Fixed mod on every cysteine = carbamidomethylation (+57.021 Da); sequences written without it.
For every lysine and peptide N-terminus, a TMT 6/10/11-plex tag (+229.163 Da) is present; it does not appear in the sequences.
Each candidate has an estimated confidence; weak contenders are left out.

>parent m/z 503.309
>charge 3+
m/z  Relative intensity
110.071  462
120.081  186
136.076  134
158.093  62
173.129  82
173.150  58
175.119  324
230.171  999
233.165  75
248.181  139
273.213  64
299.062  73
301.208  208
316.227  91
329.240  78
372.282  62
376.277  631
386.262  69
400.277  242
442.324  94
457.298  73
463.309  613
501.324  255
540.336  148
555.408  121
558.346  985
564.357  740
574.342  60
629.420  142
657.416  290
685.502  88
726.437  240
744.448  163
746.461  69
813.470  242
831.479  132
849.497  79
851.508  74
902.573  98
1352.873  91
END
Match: AVTGVSSLTSK
Certainty: very strong, 99%
Other candidates: none
Molecular formula: C60[13C]8H120N14[15N]2O21; Theoretical neutral mass: 1506.9023 Da; Explained intensity: 71%; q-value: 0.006; From protein: N-terminal kinase-like protein (SCYL1, Q96KG9); Species: Homo sapiens; Peptide ends: one end was not made by the enzyme; Order taken from the database: none
Identified fragments:
tag ion	230.171
a_1	273.213
b_1	301.208
a_2	372.282
y_1	376.277
b_2	400.277
y_2	463.309
b_3	501.324
b_4-H2O	540.336
b_4	558.346
y_3	564.357
a_5	629.420
b_5	657.416
b_6-H2O	726.437
b_6	744.448
y_5-H2O	746.461
b_7-H2O	813.470
b_7	831.479
y_6	851.508

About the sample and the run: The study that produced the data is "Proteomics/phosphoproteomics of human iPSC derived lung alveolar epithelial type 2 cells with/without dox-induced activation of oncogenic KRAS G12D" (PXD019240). The biological source of the sample is Homo sapiens. The digesting enzyme was trypsin. MS instrument: Q Exactive HF-X. Where isotope peaks gave a fragment's charge, it was converted to its singly charged m/z.